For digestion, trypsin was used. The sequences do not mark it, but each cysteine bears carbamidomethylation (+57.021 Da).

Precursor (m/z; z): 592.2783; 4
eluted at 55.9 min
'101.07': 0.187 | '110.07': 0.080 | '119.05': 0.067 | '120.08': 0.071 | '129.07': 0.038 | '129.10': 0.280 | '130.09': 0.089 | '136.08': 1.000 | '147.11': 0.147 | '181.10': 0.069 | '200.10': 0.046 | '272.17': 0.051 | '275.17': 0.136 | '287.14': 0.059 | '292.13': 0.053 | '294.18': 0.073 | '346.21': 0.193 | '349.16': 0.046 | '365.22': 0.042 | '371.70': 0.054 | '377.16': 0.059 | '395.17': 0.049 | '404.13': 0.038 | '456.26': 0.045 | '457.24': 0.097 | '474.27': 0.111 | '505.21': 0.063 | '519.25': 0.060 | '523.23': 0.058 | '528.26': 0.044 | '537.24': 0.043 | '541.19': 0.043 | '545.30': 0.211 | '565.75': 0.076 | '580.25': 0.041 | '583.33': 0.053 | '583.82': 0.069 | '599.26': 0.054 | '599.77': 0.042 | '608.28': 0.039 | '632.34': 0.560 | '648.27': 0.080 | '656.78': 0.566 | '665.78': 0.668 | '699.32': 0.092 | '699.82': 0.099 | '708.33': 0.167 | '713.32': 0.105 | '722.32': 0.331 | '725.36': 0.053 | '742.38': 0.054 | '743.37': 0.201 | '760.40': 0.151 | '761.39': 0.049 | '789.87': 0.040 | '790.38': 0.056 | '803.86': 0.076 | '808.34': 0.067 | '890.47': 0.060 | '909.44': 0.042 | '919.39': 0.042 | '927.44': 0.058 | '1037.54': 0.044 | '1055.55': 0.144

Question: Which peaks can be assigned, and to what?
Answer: [(101.07, "imm Q"), (110.07, "imm H"), (129.07, "int(AG)"), (129.10, "y(1)-18"), (130.09, "y(1)-17"), (136.08, "imm Y"), (147.11, "y(1)"), (200.10, "int(AQ)"), (275.17, "y(3)"), (287.14, "int(QSA)"), (292.13, "int(YQ)"), (346.21, "y(4)"), (371.70, "y(8)-18(2+)"), (377.16, "b(4)-18"), (395.17, "b(4)"), (404.13, "int(QCD)"), (457.24, "y(5)-17"), (474.27, "y(5)"), (519.25, "b(10)-18(2+)"), (523.23, "b(5)"), (541.19, "int(HQCD)"), (545.30, "y(6)"), (580.25, "b(6)"), (599.26, "b(11)-18(2+)"), (632.34, "y(7)"), (656.78, "b(12)-18(2+)"), (665.78, "b(12)(2+)"), (713.32, "b(13)-18(2+)"), (722.32, "b(13)(2+)"), (742.38, "y(8)-18"), (743.37, "y(8)-17"), (760.40, "y(8)"), (803.86, "b(14)(2+)"), (927.44, "b(9)")]

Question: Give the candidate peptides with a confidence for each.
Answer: EAGHQGPLHQCDIYQSAQAGAK
P(correct): 0.99
Probable second peptide in the scan: KGYTQQLAFK [z=2] - y(2) 294.18, y(3) 365.22, b(8) 890.47, b(9) 1037.54, y(9) 1055.55